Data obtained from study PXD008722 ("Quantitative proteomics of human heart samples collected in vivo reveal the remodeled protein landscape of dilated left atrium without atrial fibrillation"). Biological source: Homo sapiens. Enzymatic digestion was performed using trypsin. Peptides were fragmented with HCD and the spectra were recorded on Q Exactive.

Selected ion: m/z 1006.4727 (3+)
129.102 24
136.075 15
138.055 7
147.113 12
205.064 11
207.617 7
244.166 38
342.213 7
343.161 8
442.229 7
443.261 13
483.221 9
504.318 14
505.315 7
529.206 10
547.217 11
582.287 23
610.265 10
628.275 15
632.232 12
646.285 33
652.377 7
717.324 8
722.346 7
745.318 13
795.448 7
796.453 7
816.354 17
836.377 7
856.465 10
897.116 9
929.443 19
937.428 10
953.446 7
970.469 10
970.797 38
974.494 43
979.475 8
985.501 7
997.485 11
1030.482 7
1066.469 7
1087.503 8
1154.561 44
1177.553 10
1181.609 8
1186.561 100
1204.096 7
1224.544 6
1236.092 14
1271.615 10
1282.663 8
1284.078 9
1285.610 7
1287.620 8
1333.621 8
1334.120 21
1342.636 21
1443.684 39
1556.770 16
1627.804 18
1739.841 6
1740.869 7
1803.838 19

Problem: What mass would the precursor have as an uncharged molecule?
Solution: Applying (m/z − 1.00728) × 3 yields 3016.396 Da.

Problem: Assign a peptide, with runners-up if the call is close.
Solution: {"M(ox)GPSSAVPGDSM(ox)QLAITGGNEEGFFTTRK": "98%"}

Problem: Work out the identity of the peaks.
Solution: {"y1+": 147.113, "y5+": 652.377, "y7+": 856.465, "y8+": 985.501, "y11+": 1285.610, "y12+": 1342.636, "y13+": 1443.684, "y13++": 722.346, "y14+": 1556.770, "y15+": 1627.804, "y22++": 1186.561, "y23++": 1236.092, "y24++": 1271.615, "b2+": 205.064, "b6+": 547.217, "b7+": 646.285, "y1-H2O+": 129.102, "y22-CH4SO++": 1154.561, "y22-H2O++": 1177.553, "y23-CH4SO++": 1204.096, "b6-CH4SO+": 483.221, "b6-H2O+": 529.206, "b7-CH4SO+": 582.287, "b7-H2O+": 628.275, "int. PSSA": 343.161, "int. PSSAV": 442.229, "int. PGDSM(ox)Q": 632.232}

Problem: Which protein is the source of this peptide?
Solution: Isoform C of Fibulin-1 (FBLN1, P23142-4), residues 606 to 634.

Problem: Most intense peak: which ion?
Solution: The peak at m/z 1186.561 is y22++: the last 22 residues (PGDSMQLAITGGNEEGFFTTRK), charge 2+.

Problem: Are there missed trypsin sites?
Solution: 1, namely after R28.